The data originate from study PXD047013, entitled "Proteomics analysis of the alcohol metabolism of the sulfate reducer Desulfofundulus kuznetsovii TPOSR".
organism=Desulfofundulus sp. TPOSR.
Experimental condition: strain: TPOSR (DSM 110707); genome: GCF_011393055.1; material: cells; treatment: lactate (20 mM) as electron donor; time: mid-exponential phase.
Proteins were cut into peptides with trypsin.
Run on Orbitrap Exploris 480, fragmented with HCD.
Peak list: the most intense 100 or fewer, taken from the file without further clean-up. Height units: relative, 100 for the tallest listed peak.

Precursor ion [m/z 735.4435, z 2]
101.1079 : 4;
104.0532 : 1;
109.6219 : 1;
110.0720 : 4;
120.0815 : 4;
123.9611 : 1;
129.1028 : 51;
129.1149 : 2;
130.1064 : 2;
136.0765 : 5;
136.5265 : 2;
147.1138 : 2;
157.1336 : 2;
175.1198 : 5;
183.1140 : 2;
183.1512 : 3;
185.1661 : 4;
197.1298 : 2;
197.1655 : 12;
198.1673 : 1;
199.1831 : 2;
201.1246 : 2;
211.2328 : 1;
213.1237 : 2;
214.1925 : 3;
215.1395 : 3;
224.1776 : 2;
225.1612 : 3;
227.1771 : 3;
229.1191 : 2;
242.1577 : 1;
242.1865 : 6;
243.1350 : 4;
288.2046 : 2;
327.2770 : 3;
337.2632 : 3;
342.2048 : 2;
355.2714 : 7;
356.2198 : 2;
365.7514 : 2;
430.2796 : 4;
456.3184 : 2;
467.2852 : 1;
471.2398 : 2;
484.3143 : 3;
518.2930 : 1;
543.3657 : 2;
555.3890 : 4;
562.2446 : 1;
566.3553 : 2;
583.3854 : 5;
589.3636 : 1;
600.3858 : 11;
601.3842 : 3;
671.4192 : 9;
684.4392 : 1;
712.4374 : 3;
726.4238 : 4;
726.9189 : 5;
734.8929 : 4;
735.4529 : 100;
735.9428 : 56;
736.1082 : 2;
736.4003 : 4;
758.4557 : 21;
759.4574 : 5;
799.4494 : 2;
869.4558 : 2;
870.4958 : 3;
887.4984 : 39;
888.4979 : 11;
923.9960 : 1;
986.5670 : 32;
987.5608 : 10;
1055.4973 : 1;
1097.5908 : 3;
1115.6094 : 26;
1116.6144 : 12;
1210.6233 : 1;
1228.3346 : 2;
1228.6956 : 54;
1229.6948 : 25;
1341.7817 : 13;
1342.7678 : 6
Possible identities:
1) KILEVESAGLAALR 0.99
Monoisotopic mass: 1468.8613 Da
Error: +7.6 ppm
Backbone bonds with an ion: 12 of 13
Measured neutral mass: 1468.872 Da
Residues whose order the peaks leave open: none
Peak assignments:
a1	101.1079
immonium R	129.1149
y1	175.1198
int(IL-CO)	199.1831
int(EV-CO)	201.1246
a2	214.1925
int(LE-CO)	215.1395
b2-H2O	224.1776
b2-NH3	225.1612
int(IL)	227.1771
int(EV)	229.1191
b2	242.1865
int(LE)	243.1350
y2	288.2046
a3	327.2770
b3-H2O	337.2632
int(LEV)	342.2048
b3	355.2714
int(ILE)	356.2198
y4	430.2796
a4	456.3184
b4-NH3	467.2852
b4	484.3143
y5	543.3657
a5	555.3890
b5-NH3	566.3553
b5	583.3854
y6	600.3858
y6 M+1	601.3842
y7	671.4192
y8	758.4557
y8 M+1	759.4574
b8	870.4958
y9	887.4984
y9 M+1	888.4979
y10	986.5670
y11-H2O	1097.5908
y11	1115.6094
y11 M+1	1116.6144
y12	1228.6956
y12 M+1	1229.6948
y13	1341.7817